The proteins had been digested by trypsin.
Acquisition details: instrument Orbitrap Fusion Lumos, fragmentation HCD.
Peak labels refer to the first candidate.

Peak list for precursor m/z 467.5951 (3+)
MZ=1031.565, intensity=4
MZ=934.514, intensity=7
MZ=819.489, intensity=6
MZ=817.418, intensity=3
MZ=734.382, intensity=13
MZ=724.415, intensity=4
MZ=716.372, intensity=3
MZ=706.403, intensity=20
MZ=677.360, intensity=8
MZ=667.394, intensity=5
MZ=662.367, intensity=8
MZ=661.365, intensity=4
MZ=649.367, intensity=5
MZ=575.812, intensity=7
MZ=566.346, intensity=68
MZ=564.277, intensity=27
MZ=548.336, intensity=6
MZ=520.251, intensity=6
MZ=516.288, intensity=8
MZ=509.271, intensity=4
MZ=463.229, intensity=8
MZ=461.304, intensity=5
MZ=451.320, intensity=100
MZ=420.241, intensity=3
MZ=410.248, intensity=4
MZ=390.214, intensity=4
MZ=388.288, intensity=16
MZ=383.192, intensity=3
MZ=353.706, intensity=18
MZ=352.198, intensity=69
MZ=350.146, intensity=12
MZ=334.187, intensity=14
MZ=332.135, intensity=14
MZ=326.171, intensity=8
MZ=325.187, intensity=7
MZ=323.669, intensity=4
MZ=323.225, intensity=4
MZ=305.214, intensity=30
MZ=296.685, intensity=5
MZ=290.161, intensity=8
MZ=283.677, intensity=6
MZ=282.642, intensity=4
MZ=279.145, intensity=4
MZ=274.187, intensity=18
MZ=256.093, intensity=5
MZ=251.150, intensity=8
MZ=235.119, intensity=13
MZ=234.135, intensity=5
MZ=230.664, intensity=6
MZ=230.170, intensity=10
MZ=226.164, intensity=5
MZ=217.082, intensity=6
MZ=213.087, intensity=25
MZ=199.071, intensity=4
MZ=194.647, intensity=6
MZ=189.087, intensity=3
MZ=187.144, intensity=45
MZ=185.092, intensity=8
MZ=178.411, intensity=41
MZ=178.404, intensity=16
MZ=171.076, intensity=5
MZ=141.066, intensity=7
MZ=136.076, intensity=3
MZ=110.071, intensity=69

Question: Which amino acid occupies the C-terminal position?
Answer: Lysine, i.e. K.

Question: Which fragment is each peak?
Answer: 451.320 [y1+] | 110.071 [imm H] | 352.198 [b3+] | 566.346 [y2+] | 187.144 [a2+] | 305.214 [whole tag] | 564.277 [b5+] | 213.087 [int(PD)] | 706.403 [y4-H2O+] | 353.706 [y4-H2O++] | 334.187 [b3-H2O+] | 235.119 [int(HP)] | 734.382 [b7+] | 350.146 [int(HPD)] | 516.288 [y7-H2O++] | 251.150 [int(LH)] | 185.092 [int(PD-CO)] | 463.229 [int(LHPD)] | 326.171 [int(PDL)] | 677.360 [b6+] | 934.514 [y6-H2O+] | 548.336 [y2-H2O+] | 819.489 [y5-H2O+] | 283.677 [y2++] | 217.082 [int(TD)] | 649.367 [a6+] | 667.394 [y3+] | 226.164 [y1++] | 724.415 [y4+] | 199.071 [int(TD-H2O)] | 410.248 [y5-H2O++] | 1031.565 [y7-H2O+] | 282.642 [b5++] | 383.192 [int(PDLG)] | 817.418 [b8-H2O+] | 189.087 [int(TD-CO)] | 716.372 [b7-H2O+]

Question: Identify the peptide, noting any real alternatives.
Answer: TLHPDLGTDK(+304.21)
Chance of being right: 99%

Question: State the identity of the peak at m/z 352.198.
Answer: m/z 352.198 is b3+: the first 3 residues (TLH), charge 1+.

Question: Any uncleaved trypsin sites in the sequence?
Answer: Missed cleavages: none.

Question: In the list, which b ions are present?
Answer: b3, b5, b6 and b7.